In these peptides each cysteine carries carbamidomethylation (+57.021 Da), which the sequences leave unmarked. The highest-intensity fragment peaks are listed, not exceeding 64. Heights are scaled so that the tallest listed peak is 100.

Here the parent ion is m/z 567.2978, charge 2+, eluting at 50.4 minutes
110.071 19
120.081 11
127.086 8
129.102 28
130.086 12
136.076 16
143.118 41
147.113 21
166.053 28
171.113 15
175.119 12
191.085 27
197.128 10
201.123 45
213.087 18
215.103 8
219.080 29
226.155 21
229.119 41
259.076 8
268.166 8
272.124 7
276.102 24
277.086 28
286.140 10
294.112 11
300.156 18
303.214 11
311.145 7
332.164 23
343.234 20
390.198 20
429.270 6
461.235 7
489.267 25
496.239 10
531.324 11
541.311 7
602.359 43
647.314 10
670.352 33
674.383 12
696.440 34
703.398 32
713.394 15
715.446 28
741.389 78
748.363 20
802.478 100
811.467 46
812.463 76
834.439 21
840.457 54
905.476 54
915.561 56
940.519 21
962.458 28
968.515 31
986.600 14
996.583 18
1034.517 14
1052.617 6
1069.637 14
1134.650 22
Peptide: VEAMTIVNEK
Probability: 0.99
Next best: nothing close
Mods: none
Error: +1.1 ppm
Backbone bonds with an ion: 7 of 9
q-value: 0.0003
Neutral mass: 1132.581 Da
Annotation: y1-H2O = 129.102 | y1-NH3 = 130.086 | y1 = 147.113 | a2 = 201.123 | b2 = 229.119 | b3 = 300.156 | y3 = 390.198 | y4 = 489.267 | y6 = 703.398 | y7 = 834.439 | y8 = 905.476 | y9 = 1034.517
Further peaks fit a co-eluting peptide: M(+15.99)ALSLAIDRK [z=2] - b2 = 219.080 | y2 = 303.214 | b3 = 332.164 | y4 = 531.324 | y5 = 602.359 | y6 = 715.446 | y7 = 802.478 | y8 = 915.561 | y9 = 986.600

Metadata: Proteolysis: trypsin. Spectra were acquired on Orbitrap Exploris 480.